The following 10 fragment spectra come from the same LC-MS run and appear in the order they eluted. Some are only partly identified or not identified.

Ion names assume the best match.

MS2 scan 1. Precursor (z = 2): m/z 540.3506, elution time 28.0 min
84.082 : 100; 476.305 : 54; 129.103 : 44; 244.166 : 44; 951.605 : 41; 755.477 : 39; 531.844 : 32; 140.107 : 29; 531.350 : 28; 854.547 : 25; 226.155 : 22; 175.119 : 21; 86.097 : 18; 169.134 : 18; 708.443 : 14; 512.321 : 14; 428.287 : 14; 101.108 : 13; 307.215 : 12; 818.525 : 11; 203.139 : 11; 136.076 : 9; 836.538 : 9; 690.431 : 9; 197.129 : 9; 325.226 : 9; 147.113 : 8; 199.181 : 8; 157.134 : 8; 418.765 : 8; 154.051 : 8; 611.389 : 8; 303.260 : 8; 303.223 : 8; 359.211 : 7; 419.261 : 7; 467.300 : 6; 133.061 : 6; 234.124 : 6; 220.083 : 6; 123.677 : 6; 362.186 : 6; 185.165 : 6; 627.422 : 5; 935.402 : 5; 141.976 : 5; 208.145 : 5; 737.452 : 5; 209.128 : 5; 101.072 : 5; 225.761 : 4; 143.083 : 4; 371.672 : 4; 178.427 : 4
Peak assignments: 147.11 y1 +K, 244.17 y2 +P, 428.29 y3 +K(+56.03), 627.42 y5 +AK, 755.48 y7 +GA, 854.55 y8 +V, 951.61 y9 +P, 476.31 y9++, 226.16 b2 +KP, 325.23 b3 +V, 836.54 b8, 467.30 b9++ +P, 129.10 y1-H2O, 419.26 y8-NH3++, 208.15 b2-H2O, 209.13 b2-NH3, 307.22 b3-H2O, 818.53 b8-H2O, 101.11 a1, 531.35 parent-H2O++, 531.84 parent-NH3++, 143.08 AA internal, 169.13 PV-CO internal, 197.13 PV internal, 84.08 K-NH3 immonium
ID: KPVGAAKK(+56.03)PK, possible, 45%; alternatively KPVGAAK(+56.03)KPK, possible, 45%
The doubt is over which residue is modified.
Protein's organism: Homo sapiens

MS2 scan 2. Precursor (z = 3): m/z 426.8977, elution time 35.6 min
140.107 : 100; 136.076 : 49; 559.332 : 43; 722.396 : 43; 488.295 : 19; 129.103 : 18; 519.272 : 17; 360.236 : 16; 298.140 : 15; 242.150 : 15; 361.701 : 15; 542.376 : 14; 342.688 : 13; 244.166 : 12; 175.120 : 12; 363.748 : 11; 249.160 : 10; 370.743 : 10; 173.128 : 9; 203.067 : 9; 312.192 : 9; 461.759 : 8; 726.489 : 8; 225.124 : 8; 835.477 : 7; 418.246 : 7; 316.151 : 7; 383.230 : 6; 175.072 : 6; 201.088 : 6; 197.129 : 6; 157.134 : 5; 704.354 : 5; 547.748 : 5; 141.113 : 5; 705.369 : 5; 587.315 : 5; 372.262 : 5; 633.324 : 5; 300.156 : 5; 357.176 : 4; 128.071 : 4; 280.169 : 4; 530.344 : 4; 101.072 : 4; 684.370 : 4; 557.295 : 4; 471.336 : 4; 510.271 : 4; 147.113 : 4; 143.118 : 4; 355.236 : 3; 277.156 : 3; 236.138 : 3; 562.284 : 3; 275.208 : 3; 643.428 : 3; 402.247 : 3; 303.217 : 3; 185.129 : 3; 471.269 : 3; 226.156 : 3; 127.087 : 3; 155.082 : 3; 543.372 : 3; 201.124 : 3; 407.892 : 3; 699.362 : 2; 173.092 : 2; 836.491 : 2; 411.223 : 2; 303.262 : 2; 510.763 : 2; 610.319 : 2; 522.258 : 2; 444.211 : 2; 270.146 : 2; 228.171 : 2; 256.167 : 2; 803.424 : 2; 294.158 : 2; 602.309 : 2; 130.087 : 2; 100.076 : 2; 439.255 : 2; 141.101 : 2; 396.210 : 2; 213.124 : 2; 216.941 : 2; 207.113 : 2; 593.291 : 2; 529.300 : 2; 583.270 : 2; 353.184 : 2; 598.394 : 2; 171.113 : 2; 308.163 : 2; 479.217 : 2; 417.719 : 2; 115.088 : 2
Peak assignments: 175.12 y1 +R, 303.22 y2 +K, 360.24 y3 +G, 488.30 y4 +Q, 559.33 y5 +A, 280.17 y5++, 722.40 y6 +Y, 361.70 y6++, 835.48 y7 +L, 418.25 y7++, 461.76 y8++ +S, 519.27 y9++ +D, 407.89 y10+++ +K(+56.03), 242.15 b2 +GK(+56.03), 357.18 b3 +D, 444.21 b4 +S, 557.30 b5 +L, 471.27 y4-NH3, 236.14 y4-NH3++, 705.37 y6-NH3, 353.18 y6-NH3++, 510.27 y9-H2O++, 510.76 y9-NH3++, 225.12 b2-NH3, 270.15 b5-H2O++, 529.30 a5, 173.13 SL-CO internal, 175.07 DS-CO internal, 201.12 SL internal, 203.07 DS internal, 249.16 LY-CO internal, 277.16 LY internal, 298.14 DSL-H2O internal, 300.16 K(+56.03)D internal, 316.15 DSL internal, 479.22 DSLY internal, 101.07 Q immonium, 136.08 Y immonium
ID: GK(+56.03)DSLYAQGKR, probable, 90%
Calculated monoisotopic mass: 1277.6728 Da
Precursor mass error: -1.2 ppm
Protein's organism: Homo sapiens
Residues whose order the peaks leave open: none

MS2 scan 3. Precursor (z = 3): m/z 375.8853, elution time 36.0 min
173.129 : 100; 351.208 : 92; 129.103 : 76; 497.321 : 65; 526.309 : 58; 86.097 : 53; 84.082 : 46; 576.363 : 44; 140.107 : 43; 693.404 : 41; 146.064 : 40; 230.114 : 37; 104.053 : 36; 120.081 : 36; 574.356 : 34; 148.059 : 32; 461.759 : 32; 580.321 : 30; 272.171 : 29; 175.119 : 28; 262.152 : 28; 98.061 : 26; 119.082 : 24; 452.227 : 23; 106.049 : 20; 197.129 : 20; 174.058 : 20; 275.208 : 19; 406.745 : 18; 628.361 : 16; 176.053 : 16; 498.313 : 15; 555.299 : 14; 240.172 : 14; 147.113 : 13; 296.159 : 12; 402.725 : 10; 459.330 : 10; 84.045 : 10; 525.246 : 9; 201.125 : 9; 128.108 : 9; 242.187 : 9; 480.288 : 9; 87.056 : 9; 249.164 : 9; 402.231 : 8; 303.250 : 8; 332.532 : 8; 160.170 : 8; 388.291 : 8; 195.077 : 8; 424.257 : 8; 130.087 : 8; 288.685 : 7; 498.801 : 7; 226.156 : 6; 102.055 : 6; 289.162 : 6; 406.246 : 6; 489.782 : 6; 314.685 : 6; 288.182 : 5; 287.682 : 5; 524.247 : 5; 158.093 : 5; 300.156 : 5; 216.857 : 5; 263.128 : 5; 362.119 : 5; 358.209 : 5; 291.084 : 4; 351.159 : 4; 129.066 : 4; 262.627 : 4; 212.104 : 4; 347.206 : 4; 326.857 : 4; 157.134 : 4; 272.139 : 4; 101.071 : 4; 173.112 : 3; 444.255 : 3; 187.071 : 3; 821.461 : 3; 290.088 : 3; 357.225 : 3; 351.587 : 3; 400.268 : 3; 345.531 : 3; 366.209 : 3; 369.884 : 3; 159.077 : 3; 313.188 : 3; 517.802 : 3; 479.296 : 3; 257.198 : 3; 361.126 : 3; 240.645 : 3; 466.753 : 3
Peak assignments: 175.12 y1 +R, 272.17 y2 +P, 400.27 y3 +K, 497.32 y4 +P, 249.16 y4++, 628.36 y5 +M, 314.69 y5++, 406.75 y6++ +K(+56.03), 498.80 y7++ +K(+56.03), 158.09 y1-NH3, 296.16 b2-H2O, 240.65 b3-H2O++, 102.06 a1, 369.88 parent-H2O+++, 84.05 E-H2O immonium, 84.08 K-NH3 immonium, 104.05 M immonium
ID: EK(+56.03)K(+56.03)MPKPR, probable, 90%
Calculated monoisotopic mass: 1124.6376 Da
Precursor mass error: -3.1 ppm
Protein's organism: Homo sapiens
Residues whose order the peaks leave open: none

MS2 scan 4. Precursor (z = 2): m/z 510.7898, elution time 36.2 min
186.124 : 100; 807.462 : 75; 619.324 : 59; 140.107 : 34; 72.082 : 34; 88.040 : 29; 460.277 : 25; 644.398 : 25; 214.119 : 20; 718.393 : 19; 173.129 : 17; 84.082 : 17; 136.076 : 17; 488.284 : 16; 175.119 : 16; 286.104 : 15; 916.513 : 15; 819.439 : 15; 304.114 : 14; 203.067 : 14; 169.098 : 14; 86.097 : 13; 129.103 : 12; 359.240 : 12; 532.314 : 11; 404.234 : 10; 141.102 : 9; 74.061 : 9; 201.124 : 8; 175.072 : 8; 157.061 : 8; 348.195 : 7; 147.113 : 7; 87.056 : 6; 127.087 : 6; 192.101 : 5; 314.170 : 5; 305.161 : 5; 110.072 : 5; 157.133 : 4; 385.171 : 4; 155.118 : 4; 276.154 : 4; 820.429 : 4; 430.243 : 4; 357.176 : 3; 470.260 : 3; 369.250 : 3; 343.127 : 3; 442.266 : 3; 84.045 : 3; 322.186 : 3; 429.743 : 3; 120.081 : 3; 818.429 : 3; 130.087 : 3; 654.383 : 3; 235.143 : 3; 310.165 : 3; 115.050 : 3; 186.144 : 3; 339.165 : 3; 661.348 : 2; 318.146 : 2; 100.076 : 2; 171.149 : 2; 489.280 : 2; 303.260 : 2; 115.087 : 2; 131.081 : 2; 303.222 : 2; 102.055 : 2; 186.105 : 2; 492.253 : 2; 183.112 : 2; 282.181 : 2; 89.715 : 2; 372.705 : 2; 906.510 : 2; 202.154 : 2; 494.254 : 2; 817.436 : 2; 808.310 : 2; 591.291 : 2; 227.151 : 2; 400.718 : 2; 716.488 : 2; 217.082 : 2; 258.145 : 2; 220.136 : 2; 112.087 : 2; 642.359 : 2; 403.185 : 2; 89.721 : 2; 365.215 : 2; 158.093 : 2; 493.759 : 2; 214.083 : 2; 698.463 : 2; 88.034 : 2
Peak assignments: 147.11 y1 +K, 276.15 y2 +E, 460.28 y3 +K(+56.03), 644.40 y4 +K(+56.03), 807.46 y5 +Y, 404.23 y5++, 214.12 b2 +NV, 129.10 y1-H2O, 130.09 y1-NH3, 258.15 y2-H2O, 442.27 y3-H2O, 87.06 a1, 186.12 a2, 532.31 YK(+56.03)K(+56.03) internal, 72.08 V immonium, 84.05 E-H2O immonium, 84.08 K-NH3 immonium, 102.06 E immonium, 136.08 Y immonium
ID: NVYK(+56.03)K(+56.03)EK, probable, 90%
Calculated monoisotopic mass: 1019.5651 Da
Precursor mass error: -0.1 ppm
Protein's organism: Homo sapiens
Residues whose order the peaks leave open: N1-V2

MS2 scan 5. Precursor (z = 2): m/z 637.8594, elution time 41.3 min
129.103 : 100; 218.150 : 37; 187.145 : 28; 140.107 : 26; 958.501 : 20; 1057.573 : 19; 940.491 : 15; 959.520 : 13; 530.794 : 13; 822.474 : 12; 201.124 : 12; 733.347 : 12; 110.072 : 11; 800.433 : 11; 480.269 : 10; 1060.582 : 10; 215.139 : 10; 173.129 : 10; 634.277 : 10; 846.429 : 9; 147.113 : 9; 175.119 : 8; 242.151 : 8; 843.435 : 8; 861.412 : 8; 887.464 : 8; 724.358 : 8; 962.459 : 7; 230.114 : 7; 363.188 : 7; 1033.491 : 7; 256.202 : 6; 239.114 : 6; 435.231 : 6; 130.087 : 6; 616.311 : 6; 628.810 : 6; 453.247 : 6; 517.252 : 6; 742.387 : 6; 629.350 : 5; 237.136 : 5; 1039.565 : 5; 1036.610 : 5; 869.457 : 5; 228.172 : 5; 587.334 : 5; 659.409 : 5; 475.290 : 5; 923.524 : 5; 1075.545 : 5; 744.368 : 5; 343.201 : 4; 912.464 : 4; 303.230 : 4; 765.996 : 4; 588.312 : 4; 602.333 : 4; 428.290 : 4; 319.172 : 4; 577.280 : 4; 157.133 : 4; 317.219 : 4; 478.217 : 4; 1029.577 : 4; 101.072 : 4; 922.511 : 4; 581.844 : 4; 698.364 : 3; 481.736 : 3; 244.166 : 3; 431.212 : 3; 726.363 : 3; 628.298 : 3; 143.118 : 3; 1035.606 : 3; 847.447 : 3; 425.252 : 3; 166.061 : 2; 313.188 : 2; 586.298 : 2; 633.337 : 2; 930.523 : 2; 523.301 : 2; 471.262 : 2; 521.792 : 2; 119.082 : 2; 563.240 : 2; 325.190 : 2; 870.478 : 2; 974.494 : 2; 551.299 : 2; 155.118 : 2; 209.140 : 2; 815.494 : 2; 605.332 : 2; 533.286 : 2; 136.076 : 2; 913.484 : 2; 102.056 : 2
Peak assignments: 218.15 y2 +KA, 317.22 y3 +V, 475.29 y5 +SA, 659.41 y6 +K(+56.03), 822.47 y7 +Y, 480.27 y8++ +H, 1060.58 y9 +T, 530.79 y9++, 587.33 y10++ +L, 215.14 b2 +TL, 453.25 b4 +TH, 616.31 b5 +Y, 800.43 b6 +K(+56.03), 887.46 b7 +S, 958.50 b8 +A, 1057.57 b9 +V, 201.12 y2-NH3, 471.26 y8-H2O++, 521.79 y9-H2O++, 435.23 b4-H2O, 869.46 b7-H2O, 940.49 b8-H2O, 1039.57 b9-H2O, 187.15 a2, 425.25 a4, 588.31 a5, 1029.58 a9, 629.35 parent-NH3++, 325.19 K(+56.03)SA-H2O internal, 343.20 K(+56.03)SA internal, 586.30 THYK(+56.03) internal, 110.07 H immonium, 136.08 Y immonium
ID: TLTHYK(+56.03)SAVKA, probable, 90%
Calculated monoisotopic mass: 1273.7030 Da
Precursor mass error: +0.9 ppm
Protein's organism: Homo sapiens
Residues whose order the peaks leave open: K10-A11

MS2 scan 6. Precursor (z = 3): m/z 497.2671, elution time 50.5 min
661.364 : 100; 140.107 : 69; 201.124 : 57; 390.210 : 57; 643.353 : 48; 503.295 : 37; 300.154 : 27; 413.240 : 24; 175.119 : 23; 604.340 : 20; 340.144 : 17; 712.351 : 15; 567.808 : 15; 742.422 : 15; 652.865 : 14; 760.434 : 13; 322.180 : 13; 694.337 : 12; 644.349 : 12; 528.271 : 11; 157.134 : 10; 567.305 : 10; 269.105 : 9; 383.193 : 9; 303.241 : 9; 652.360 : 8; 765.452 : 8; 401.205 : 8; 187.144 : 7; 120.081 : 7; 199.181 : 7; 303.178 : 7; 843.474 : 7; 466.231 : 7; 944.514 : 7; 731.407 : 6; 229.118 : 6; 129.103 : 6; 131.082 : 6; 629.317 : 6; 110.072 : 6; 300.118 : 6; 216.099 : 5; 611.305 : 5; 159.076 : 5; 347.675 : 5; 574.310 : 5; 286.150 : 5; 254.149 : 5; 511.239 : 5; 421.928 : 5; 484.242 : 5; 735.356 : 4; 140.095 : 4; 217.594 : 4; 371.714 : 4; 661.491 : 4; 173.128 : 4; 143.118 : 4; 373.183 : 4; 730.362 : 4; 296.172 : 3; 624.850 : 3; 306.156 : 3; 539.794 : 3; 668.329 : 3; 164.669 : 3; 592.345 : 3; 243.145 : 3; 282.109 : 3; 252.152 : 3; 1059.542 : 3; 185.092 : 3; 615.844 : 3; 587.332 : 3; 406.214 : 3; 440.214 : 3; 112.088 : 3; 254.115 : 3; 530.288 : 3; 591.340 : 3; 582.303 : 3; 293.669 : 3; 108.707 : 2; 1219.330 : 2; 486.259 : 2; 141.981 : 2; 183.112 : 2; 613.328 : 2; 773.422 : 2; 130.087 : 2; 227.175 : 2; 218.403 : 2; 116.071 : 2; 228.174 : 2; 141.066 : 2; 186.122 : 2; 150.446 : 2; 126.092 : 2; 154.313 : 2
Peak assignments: 175.12 y1 +R, 303.18 y2 +Q, 390.21 y3 +S, 503.30 y4 +L, 252.15 y4++, 604.34 y5 +T, 661.36 y6 +G, 760.43 y7 +V, 229.12 b2 +DI, 413.24 b3 +K(+56.03), 528.27 b4 +D, 629.32 b5 +T, 730.36 b6 +T, 286.15 y2-NH3, 373.18 y3-NH3, 243.15 y4-H2O++, 293.67 y5-H2O++, 643.35 y6-H2O, 322.18 y6-H2O++, 742.42 y7-H2O, 371.71 y7-H2O++, 843.47 y8-H2O, 944.51 y9-H2O, 1059.54 y10-H2O, 511.24 b4-NH3, 611.31 b5-H2O, 306.16 b5-H2O++, 712.35 b6-H2O, 406.21 b7-H2O++, 201.12 a2, 131.08 GT-CO internal, 141.07 GT-H2O internal, 159.08 GT internal, 216.10 SQ internal, 300.15 K(+56.03)D internal, 383.19 K(+56.03)DT-H2O internal, 401.21 K(+56.03)DT internal, 112.09 R-NH3 immonium
ID: DIK(+56.03)DTTVGTLSQR, probable, 90%
Calculated monoisotopic mass: 1488.7784 Da
Precursor mass error: +0.7 ppm
Protein's organism: Homo sapiens
Residues whose order the peaks leave open: D1-I2

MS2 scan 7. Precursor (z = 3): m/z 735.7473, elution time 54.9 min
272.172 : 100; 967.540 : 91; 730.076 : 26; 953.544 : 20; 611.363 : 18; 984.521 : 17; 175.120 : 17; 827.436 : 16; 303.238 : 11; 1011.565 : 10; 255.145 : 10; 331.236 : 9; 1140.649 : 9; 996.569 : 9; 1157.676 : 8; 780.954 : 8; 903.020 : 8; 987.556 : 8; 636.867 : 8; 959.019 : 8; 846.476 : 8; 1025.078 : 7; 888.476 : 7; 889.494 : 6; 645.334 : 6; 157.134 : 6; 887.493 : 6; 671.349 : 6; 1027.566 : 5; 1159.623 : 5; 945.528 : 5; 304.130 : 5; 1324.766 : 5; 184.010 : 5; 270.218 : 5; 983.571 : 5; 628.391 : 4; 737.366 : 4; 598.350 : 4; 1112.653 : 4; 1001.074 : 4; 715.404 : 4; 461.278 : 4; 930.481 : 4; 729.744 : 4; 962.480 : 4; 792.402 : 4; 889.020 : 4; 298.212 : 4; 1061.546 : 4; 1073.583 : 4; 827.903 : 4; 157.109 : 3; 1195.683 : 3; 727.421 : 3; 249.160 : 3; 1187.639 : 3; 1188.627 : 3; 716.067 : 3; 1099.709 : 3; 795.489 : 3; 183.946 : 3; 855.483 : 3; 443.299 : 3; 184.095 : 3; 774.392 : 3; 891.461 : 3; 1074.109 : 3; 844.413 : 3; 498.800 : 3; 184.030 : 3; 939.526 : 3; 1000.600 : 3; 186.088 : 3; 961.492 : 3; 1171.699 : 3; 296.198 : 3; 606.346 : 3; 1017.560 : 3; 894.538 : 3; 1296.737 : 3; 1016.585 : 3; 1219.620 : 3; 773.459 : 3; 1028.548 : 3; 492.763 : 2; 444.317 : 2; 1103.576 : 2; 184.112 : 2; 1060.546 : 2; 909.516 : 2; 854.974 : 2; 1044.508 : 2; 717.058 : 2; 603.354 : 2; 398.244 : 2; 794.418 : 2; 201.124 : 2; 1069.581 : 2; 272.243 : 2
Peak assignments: 175.12 y1 +R, 272.17 y2 +P, 645.33 y5 +MIE, 774.39 y6 +E, 984.52 y8 +PL, 492.76 y8++, 939.53 y16++, 996.57 y17++ +N, 1025.08 y18++ +G, 611.36 b6, 795.49 b7 +K(+56.03), 398.24 b7++, 894.54 b8 +V, 780.95 b14++, 846.48 b15++ +M, 903.02 b16++ +I, 967.54 b17++ +E, 157.11 y1-H2O, 255.15 y2-NH3, 987.56 y17-H2O++, 184.10 b4-H2O++, 959.02 b17-NH3++, 729.74 parent-H2O+++, 730.08 parent-NH3+++, 270.22 IK(+56.03)-CO internal, 298.21 IK(+56.03) internal
ID: RGNGLIK(+56.03)VNGRPLEMIEPR, probable, 85%; alternatively anything else, unlikely, 15%
Calculated monoisotopic mass: 2204.2212 Da
Precursor mass error: -0.5 ppm
Protein's organism: Homo sapiens
Residues whose order the peaks leave open: G4-I6, N9-R11, P12-L13

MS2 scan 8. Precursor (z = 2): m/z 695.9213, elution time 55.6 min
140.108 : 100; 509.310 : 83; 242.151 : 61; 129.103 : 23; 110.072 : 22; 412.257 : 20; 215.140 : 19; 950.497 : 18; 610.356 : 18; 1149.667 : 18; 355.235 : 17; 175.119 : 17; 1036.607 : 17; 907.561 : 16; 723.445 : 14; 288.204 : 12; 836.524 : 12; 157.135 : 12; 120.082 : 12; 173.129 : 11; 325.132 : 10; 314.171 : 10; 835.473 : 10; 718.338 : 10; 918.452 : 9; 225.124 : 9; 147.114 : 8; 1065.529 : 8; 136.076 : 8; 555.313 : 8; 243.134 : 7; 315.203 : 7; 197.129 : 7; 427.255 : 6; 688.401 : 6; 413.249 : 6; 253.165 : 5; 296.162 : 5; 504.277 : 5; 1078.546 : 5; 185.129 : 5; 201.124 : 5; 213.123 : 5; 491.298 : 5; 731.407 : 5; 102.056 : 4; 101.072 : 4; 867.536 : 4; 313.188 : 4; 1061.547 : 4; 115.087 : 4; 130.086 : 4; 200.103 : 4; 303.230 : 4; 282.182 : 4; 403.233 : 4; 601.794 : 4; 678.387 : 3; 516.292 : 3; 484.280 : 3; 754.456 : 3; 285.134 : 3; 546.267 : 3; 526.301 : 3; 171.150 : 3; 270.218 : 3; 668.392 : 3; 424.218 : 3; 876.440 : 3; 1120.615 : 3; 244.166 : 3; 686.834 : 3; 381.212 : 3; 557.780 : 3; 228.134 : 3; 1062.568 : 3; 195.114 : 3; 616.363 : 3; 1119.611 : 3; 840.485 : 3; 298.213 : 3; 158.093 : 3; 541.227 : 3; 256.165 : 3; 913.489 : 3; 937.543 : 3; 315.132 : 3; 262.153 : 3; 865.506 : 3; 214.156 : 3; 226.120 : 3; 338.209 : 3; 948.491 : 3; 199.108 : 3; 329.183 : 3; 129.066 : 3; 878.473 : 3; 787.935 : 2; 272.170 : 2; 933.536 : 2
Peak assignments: 147.11 y1 +K, 315.20 y3 +PA, 412.26 y4 +P, 509.31 y5 +P, 610.36 y6 +T, 723.45 y7 +I, 836.52 y8 +I, 907.56 y9 +A, 1036.61 y10 +E, 242.15 b2 +GK(+56.03), 355.24 b3 +L, 484.28 b4 +E, 555.31 b5 +A, 668.39 b6 +I, 129.10 y1-H2O, 130.09 y1-NH3, 201.12 y2-NH3, 225.12 b2-NH3, 338.21 b3-NH3, 865.51 b8-NH3, 214.16 a2, 296.16 TPP internal, 298.21 AII internal, 314.17 LEA internal, 427.26 K(+56.03)LE internal, 102.06 E immonium
ID: GK(+56.03)LEAIITPPPAK, probable, 90%
Calculated monoisotopic mass: 1389.8232 Da
Precursor mass error: +3.5 ppm
Protein's organism: Homo sapiens
Residues whose order the peaks leave open: G1-K2, P11-A12

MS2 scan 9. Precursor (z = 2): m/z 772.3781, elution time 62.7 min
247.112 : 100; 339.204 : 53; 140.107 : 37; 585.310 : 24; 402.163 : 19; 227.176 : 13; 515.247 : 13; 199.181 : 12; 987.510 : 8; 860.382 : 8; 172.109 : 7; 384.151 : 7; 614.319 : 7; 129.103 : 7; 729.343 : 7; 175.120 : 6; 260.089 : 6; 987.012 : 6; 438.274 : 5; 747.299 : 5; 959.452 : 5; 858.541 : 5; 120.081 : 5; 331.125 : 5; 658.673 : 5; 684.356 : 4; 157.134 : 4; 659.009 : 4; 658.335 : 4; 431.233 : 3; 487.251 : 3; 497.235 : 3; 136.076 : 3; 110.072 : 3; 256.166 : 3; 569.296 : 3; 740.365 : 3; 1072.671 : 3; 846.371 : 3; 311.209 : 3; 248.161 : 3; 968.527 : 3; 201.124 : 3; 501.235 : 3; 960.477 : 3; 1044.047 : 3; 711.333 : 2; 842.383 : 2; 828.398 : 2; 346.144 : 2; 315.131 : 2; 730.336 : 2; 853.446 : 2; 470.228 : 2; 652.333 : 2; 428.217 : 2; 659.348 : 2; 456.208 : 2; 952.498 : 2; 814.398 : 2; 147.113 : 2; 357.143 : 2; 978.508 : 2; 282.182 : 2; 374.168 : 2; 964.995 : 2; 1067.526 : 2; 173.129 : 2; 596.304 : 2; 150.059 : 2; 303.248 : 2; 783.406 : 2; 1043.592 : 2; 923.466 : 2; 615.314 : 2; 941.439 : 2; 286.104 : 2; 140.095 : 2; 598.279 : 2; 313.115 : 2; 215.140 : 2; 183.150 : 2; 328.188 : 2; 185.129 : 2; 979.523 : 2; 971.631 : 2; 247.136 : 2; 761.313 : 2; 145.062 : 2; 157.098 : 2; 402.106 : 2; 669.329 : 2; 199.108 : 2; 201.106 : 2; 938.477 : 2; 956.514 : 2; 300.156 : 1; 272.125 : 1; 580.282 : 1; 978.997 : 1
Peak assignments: 150.06 y1 +M, 247.11 y2 +P, 431.23 y3 +K(+56.03), 585.31 y5 +PG, 145.06 b2 +SG, 260.09 b3 +D, 331.13 b4 +A, 402.16 b5 +A, 515.25 b6 +I, 614.32 b7 +V, 729.34 b8 +D, 860.38 b9 +M, 959.45 b10 +V, 313.12 b4-H2O, 384.15 b5-H2O, 497.24 b6-H2O, 596.30 b7-H2O, 711.33 b8-H2O, 842.38 b9-H2O, 941.44 b10-H2O, 374.17 a5, 487.25 a6, 157.13 AI-CO internal, 185.13 AI internal, 256.17 AAI internal, 282.18 K(+56.03)P internal, 315.13 GDAA internal, 328.19 IVD internal, 339.20 PGK(+56.03) internal, 346.14 VDM internal, 438.27 VPGK(+56.03) internal
ID: SGDAAIVDMVPGK(+56.03)PM, probable, 90%
Calculated monoisotopic mass: 1542.7422 Da
Precursor mass error: -0.4 ppm
Peptide ends: one end was not made by the enzyme
Residues whose order the peaks leave open: S1-G2, P11-G12

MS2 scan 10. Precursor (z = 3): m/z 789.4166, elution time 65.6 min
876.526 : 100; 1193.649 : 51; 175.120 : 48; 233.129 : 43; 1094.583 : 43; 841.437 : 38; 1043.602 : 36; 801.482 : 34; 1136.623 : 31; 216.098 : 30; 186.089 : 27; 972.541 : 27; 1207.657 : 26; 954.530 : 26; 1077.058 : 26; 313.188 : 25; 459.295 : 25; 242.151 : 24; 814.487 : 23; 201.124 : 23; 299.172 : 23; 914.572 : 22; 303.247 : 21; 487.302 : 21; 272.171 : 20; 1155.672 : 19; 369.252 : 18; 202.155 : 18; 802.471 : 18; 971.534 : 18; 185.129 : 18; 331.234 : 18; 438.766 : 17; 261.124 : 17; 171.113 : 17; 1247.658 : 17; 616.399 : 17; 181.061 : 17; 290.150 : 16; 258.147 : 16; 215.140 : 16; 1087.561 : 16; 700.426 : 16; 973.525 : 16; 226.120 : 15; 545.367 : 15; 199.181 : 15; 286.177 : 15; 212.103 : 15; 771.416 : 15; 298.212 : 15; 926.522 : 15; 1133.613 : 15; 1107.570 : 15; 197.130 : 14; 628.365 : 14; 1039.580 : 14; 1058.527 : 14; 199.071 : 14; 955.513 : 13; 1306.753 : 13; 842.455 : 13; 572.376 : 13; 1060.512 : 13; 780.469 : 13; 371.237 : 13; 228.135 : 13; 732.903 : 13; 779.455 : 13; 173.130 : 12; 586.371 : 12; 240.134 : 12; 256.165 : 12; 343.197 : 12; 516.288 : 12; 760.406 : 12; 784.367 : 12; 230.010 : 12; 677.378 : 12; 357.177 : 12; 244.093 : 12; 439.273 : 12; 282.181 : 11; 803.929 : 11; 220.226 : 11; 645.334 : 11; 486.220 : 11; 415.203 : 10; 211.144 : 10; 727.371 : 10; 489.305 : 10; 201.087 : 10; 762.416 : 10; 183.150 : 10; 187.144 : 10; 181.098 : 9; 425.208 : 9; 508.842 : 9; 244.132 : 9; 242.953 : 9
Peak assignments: 331.23 y2 +K(+56.03)K, 545.37 y4 +TL, 616.40 y5 +A, 779.46 y6 +Y, 876.53 y7 +P, 438.77 y7++, 1039.58 y8 +Y, 1136.62 y9 +P, 1193.65 y10 +G, 1306.75 y11 +L, 186.09 b2 +AN, 299.17 b3 +L, 1060.51 b9
ID: ANLQELDQ(+0.98)FLGPYPYATLK(+56.03)K, unlikely, 15%; alternatively ANLQ(+0.98)ELDQFLGPYPYATLK(+56.03)K, unlikely, 15%; alternatively anything else, likely, 70%

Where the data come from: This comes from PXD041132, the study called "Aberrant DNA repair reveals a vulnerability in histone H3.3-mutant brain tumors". The origin of the sample is Homo sapiens. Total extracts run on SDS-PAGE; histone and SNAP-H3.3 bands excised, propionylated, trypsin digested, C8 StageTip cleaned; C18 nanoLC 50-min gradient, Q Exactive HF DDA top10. Sample details: strain: U2OS; material: cells (histone gel bands from total extract). Digestion: trypsin. The peptide ions were fragmented by HCD; the mass spectrometer was Q Exactive HF.